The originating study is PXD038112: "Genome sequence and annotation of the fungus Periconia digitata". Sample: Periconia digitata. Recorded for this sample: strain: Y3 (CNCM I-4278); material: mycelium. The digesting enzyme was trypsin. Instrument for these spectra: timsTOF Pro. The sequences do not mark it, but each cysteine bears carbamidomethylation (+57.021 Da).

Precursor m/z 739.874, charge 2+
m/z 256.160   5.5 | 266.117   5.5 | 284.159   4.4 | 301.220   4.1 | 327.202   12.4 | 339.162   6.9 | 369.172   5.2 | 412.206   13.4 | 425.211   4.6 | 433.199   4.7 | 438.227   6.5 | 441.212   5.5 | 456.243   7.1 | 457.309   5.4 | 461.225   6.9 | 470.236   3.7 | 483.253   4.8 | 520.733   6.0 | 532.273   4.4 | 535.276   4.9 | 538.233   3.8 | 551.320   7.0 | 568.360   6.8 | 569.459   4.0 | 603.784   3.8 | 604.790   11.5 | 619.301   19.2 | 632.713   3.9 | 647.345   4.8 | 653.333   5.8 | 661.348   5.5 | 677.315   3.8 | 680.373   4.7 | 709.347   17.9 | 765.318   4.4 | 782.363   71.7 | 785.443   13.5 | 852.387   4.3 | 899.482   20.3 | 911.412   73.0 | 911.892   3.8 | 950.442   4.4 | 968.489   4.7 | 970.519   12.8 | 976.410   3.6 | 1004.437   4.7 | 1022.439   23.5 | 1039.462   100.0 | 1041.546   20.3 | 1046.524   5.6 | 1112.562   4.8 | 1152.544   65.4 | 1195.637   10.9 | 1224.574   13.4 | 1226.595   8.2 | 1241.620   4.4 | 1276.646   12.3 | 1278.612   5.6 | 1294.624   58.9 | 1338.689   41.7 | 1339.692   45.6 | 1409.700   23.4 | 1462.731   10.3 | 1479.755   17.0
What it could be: {"AIAALQEYSANEAK": "secure"}
Calculated monoisotopic mass: 1477.7413 Da | Intensity explained: 48% | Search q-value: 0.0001 | Protein's organism: Periconia digitata
Peak annotations:
m/z 256.160   5.5 (?) | 266.117   5.5 (?) | 284.159   4.4 (?) | 301.220   4.1 (?) | 327.202   12.4 (b4) | 339.162   6.9 (?) | 369.172   5.2 (?) | 412.206   13.4 (?) | 425.211   4.6 (?) | 433.199   4.7 (?) | 438.227   6.5 (?) | 441.212   5.5 (?) | 456.243   7.1 (?) | 457.309   5.4 (?) | 461.225   6.9 (?) | 470.236   3.7 (?) | 483.253   4.8 (?) | 520.733   6.0 (?) | 532.273   4.4 (y5) | 535.276   4.9 (?) | 538.233   3.8 (?) | 551.320   7.0 (b6-NH3) | 568.360   6.8 (?) | 569.459   4.0 (?) | 603.784   3.8 (y11-NH3^2+) | 604.790   11.5 (?) | 619.301   19.2 (y6) | 632.713   3.9 (?) | 647.345   4.8 (?) | 653.333   5.8 (?) | 661.348   5.5 (?) | 677.315   3.8 (?) | 680.373   4.7 (?) | 709.347   17.9 (?) | 765.318   4.4 (?) | 782.363   71.7 (y7) | 785.443   13.5 (?) | 852.387   4.3 (?) | 899.482   20.3 (?) | 911.412   73.0 (y8) | 911.892   3.8 (?) | 950.442   4.4 (?) | 968.489   4.7 (?) | 970.519   12.8 (?) | 976.410   3.6 (?) | 1004.437   4.7 (?) | 1022.439   23.5 (y9-NH3) | 1039.462   100.0 (y9) | 1041.546   20.3 (?) | 1046.524   5.6 (?) | 1112.562   4.8 (?) | 1152.544   65.4 (y10) | 1195.637   10.9 (?) | 1224.574   13.4 (?) | 1226.595   8.2 (?) | 1241.620   4.4 (?) | 1276.646   12.3 (?) | 1278.612   5.6 (?) | 1294.624   58.9 (y12) | 1338.689   41.7 (?) | 1339.692   45.6 (?) | 1409.700   23.4 (?) | 1462.731   10.3 (?) | 1479.755   17.0 (?)